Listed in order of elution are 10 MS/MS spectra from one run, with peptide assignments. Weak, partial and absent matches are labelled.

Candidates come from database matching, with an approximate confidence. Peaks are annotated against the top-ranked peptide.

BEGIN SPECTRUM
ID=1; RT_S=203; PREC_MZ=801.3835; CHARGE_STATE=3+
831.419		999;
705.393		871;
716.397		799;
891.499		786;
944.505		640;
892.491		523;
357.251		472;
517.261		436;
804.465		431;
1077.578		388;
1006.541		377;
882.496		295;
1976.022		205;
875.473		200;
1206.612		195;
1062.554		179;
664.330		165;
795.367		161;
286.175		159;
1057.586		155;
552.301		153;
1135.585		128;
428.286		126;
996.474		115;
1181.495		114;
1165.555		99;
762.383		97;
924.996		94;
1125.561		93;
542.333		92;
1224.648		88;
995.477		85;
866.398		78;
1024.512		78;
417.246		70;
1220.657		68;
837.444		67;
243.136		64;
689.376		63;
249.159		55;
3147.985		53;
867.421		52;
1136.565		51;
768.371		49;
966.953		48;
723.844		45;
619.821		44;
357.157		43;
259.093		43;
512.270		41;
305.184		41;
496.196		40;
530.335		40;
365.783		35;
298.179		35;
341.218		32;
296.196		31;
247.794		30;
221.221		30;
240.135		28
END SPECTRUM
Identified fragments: nothing assigned
Possible peptides: none found

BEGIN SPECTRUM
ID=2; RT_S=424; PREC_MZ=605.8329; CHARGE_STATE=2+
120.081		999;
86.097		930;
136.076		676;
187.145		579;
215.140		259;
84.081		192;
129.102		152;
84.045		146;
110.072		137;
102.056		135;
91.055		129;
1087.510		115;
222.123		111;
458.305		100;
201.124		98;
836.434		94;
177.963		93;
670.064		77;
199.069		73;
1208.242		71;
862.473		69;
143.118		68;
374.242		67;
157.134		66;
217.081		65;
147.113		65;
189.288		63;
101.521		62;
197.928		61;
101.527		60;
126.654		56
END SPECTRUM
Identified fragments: nothing assigned
Possible peptides: no peptide assigned

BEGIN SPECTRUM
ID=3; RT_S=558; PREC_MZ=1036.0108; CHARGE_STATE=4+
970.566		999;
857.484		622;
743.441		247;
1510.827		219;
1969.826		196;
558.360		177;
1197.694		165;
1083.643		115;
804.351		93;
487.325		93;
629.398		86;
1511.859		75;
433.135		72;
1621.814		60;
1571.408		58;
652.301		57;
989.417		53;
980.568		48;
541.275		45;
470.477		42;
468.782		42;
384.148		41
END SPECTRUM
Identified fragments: nothing assigned
Possible peptides: unidentified

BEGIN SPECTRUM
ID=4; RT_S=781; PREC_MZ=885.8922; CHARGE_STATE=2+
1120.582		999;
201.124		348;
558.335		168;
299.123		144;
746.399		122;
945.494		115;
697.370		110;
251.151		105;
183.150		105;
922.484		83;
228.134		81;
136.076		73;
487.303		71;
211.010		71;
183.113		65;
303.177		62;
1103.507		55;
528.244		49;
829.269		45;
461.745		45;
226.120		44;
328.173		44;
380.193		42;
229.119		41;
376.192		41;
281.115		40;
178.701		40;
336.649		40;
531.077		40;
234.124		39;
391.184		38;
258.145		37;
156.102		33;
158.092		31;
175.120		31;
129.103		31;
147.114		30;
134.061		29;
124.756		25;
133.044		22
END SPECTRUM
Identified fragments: nothing assigned
Possible peptides: unidentified

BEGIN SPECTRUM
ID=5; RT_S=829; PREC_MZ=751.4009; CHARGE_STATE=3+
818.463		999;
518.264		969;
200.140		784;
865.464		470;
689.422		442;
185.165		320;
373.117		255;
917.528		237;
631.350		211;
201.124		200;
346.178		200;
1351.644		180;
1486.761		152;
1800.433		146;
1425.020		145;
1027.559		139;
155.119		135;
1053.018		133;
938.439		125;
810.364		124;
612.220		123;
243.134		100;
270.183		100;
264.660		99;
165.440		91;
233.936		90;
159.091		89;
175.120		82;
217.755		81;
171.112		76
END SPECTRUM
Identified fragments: nothing assigned
Possible peptides: not identified

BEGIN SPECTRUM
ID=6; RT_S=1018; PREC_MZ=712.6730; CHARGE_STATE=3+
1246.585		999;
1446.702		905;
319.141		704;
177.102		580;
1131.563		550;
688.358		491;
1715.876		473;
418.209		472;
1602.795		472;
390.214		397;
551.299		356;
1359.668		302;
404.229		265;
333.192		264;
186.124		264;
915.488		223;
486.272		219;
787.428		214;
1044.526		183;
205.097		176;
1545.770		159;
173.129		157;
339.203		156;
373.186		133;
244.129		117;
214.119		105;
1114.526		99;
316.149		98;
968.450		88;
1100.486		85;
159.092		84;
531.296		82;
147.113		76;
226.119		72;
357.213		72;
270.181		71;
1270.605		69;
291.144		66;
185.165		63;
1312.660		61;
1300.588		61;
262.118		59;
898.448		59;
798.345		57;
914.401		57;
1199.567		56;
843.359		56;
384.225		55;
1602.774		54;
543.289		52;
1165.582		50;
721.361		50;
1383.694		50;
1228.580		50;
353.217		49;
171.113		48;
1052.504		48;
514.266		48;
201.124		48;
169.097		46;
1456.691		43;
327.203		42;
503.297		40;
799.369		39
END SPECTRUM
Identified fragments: nothing assigned
Possible peptides: none found
A peptide near this m/z would explain some peaks: GFNVIGVSIDSEQVHFAWK (3+), giving y1 at 147.113, b2 at 205.097, b3 at 319.141, y2 at 333.192, y3 at 404.229, b4 at 418.209, b5 at 531.296, y4 at 551.299, y5 at 688.358, y6 at 787.428, y7 at 915.488, y8 at 1044.526, y9 at 1131.563, y10 at 1246.585, y11 at 1359.668, y12 at 1446.702, y13 at 1545.770, y14 at 1602.795, y15 at 1715.876

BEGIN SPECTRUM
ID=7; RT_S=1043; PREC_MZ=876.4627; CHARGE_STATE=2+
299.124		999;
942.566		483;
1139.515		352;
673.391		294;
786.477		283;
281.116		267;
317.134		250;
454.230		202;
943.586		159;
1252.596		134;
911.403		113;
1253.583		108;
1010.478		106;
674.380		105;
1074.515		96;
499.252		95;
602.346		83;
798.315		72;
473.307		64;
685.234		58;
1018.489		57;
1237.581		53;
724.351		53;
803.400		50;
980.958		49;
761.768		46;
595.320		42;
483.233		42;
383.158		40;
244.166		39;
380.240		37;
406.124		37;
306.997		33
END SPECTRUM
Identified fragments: nothing assigned
Possible peptides: no peptide assigned

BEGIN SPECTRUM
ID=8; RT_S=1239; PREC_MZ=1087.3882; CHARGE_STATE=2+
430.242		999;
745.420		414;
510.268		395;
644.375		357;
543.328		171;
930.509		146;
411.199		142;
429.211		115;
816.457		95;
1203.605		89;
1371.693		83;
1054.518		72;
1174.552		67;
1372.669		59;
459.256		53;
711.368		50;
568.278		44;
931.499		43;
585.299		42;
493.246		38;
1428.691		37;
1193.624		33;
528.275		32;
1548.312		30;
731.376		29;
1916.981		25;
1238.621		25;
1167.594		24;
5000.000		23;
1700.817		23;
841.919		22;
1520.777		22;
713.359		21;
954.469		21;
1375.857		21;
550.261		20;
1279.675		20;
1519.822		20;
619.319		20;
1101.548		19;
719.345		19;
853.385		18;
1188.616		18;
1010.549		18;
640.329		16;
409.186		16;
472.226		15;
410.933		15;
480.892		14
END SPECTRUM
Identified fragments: nothing assigned
Possible peptides: unknown

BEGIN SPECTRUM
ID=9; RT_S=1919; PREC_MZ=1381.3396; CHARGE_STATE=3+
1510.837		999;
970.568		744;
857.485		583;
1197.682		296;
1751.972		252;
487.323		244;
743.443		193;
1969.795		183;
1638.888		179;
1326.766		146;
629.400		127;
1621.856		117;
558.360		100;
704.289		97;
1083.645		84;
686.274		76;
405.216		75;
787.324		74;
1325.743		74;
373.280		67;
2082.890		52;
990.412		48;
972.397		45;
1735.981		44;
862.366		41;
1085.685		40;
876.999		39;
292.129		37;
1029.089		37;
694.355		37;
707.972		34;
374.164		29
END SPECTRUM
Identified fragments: nothing assigned
Possible peptides: no confident match

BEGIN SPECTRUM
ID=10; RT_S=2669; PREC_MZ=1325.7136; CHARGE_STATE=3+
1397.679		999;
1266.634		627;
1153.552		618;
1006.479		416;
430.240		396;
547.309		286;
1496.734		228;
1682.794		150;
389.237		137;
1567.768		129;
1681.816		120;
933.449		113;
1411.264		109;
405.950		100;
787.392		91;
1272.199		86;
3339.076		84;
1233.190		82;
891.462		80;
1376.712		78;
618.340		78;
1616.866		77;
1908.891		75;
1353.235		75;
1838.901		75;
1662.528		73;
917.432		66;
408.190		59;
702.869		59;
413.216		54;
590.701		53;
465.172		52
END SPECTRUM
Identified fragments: nothing assigned
Possible peptides: unidentified

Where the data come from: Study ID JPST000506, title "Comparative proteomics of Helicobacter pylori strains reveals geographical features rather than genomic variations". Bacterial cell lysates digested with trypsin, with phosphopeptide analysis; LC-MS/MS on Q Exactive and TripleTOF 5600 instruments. Recorded for this sample: organism: Helicobacter pylori. Digestion of the proteins employed trypsin.